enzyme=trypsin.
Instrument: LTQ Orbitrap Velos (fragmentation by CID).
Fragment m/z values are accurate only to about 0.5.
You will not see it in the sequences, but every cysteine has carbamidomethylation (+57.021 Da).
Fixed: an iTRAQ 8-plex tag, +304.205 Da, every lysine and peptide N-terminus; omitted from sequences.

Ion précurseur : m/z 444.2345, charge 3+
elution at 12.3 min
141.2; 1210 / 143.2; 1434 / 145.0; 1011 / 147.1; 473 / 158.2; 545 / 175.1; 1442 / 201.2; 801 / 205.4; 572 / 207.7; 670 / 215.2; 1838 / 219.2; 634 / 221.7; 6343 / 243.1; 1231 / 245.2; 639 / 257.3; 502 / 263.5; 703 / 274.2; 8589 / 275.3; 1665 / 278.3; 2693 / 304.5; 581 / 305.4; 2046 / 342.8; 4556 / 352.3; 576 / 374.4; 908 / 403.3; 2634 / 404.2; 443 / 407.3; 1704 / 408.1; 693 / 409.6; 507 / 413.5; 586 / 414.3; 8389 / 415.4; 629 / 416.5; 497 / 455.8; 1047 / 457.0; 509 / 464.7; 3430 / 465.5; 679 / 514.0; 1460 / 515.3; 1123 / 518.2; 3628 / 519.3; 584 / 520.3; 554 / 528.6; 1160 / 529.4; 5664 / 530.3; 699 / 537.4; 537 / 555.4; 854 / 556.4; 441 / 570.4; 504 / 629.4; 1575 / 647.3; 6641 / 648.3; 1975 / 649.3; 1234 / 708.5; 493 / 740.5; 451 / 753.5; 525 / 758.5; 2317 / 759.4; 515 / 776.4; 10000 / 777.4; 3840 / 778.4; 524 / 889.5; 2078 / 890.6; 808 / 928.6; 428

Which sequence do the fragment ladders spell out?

Precursor m/z = 444.2345, charge = 3+, neutral mass = 1329.682 Da.

y ions in order from the C-terminus, measured from water plus a proton (19.018):
y1 175.1: +156.1 = R
y2 274.2: +99.1 = V
y3 403.3: +129.1 = E
y4 518.2: +114.9 = D
y5 647.3: +129.1 = E
y6 776.4: +129.1 = E
y7 889.5: +113.1 = L/I
Intact peptide (MH+) less the final y ion: 441.2 = H with the terminal +304.21

b ions read from the N-terminal end; the starting point is a proton (1.007):
b2 555.4: +554.4 = maybe H + L/I, or S + Y, after taking off the terminal +304.21; order not shown
b? 928.6: +373.2 = residues left unassigned
Spacing between the final b ion and MH+ minus water: 384.1 = residues left unassigned

The spectrum is assigned to HIEEDEVR, calculated mass 1329.683 Da. The ladders do not distinguish L from I.

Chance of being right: 99%
Annotated peaks:
| m/z | ion |
|---|---|
| 175.1 | y1 |
| 274.2 | y2 |
| 403.3 | y3 |
| 518.2 | y4 |
| 647.3 | y5 |
| 776.4 | y6 |
| 889.5 | y7 |
| 221.7 | b1 2+ |
| 555.4 | b2 |
| 278.3 | b2 2+ |
| 342.8 | b3 2+ |
| 407.3 | b4 2+ |
| 928.6 | b5 |
| 464.7 | b5 2+ |
| 529.4 | b6 2+ |
| 158.2 | y1-NH3 |
| 257.3 | y2-NH3 |
| 537.4 | b2-H2O |
| 455.8 | b5-H2O 2+ |
| 414.3 | a1 |
| 404.2 | y3 iso1 |
| 519.3 | y4 iso1 |
| 648.3 | y5 iso1 |
| 777.4 | y6 iso1 |
| 890.6 | y7 iso1 |